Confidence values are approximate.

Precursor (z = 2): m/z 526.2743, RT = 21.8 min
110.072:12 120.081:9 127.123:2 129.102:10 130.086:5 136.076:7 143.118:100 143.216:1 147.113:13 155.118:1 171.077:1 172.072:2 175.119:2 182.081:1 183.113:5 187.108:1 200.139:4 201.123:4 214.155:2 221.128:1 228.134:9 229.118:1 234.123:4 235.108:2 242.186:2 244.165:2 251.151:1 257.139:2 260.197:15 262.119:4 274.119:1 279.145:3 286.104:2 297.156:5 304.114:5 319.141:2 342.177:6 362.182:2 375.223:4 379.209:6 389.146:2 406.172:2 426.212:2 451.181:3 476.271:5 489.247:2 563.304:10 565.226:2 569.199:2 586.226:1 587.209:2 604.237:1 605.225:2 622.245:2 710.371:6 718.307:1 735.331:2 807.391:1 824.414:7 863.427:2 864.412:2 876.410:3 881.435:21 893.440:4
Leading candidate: (+57.02)-IGNFSTDIK
Estimated probability: 0.85
Also possible: something else - 0.15
Chemical formula: C46H74N12O16 | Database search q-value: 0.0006 | From protein: Plastin-2 (LCP1, P13796) | Position in protein: 286-294 | Organism: Homo sapiens | Residues the ladder does not order: none
Assigned peaks: 120.081 is imm F; 129.102 is y(1)-18; 130.086 is y(1)-17; 143.118 is a(1); 147.113 is y(1); 172.072 is internal GN; 200.139 is a(2); 201.123 is internal DI-28; 228.134 is b(2); 229.118 is internal DI; 234.123 is internal NF-28; 235.108 is internal FS; 242.186 is y(2)-18; 260.197 is y(2); 262.119 is internal NF; 286.104 is internal STD-18; 304.114 is internal STD; 319.141 is internal GNF; 342.177 is b(3); 375.223 is y(3); 406.172 is internal GNFS; 451.181 is internal FSTD; 476.271 is y(4); 489.247 is b(4); 563.304 is y(5); 710.371 is y(6); 807.391 is y(7)-17; 824.414 is y(7); 863.427 is y(8)-18; 864.412 is y(8)-17; 881.435 is y(8)

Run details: The sample derives from Homo sapiens. Sample details: material: sputum. Protease used: trypsin. Instrument for these spectra: Q Exactive HF.